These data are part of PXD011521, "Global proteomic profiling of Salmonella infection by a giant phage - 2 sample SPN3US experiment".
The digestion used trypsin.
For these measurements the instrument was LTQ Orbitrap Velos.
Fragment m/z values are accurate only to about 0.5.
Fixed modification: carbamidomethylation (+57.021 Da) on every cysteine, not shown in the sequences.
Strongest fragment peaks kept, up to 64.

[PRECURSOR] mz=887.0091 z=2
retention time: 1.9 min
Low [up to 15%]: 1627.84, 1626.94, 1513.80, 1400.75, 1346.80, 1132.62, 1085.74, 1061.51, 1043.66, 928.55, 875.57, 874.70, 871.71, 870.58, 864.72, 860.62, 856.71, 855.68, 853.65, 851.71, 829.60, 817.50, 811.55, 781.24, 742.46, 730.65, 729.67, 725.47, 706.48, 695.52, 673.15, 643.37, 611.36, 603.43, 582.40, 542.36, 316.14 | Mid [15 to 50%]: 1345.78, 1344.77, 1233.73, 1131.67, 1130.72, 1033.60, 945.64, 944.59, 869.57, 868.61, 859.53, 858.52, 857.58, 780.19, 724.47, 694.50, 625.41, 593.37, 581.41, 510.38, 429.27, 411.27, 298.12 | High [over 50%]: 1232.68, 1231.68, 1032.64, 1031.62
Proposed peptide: DVTIITVSSYIAHLLK
Assignment confidence: 99%
Mods: none; Chemical formula: C82H137N19O24; Mass error: -2.7 ppm; Neutral mass: 1772.004 Da; Residues whose order the peaks leave open: D1-V2
Annotation: 510.38: y4 | 581.41: y5 | 694.50: y6 | 857.58: y7 | 944.59: y8 | 1031.62: y9 | 1130.72: y10 | 1231.68: y11 | 1344.77: y12 | 673.15: y12 2+ | 729.67: y13 2+ | 780.19: y14 2+ | 316.14: b3 | 429.27: b4 | 542.36: b5 | 643.37: b6 | 742.46: b7 | 1400.75: b13 | 1513.80: b14 | 1626.94: b15 | 298.12: b3-H2O | 411.27: b4-H2O | 625.41: b6-H2O | 724.47: b7-H2O | 811.55: b8-H2O | 1061.51: b10-H2O | 829.60: y15 2+ or b8 | 582.40: y5 iso1 | 695.52: y6 iso1 | 725.47: b7-H2O iso1 | 945.64: y8 iso1 | 1032.64: y9 iso1 | 1131.67: y10 iso1 | 1232.68: y11 iso1 | 1345.78: y12 iso1 | 1627.84: b15 iso1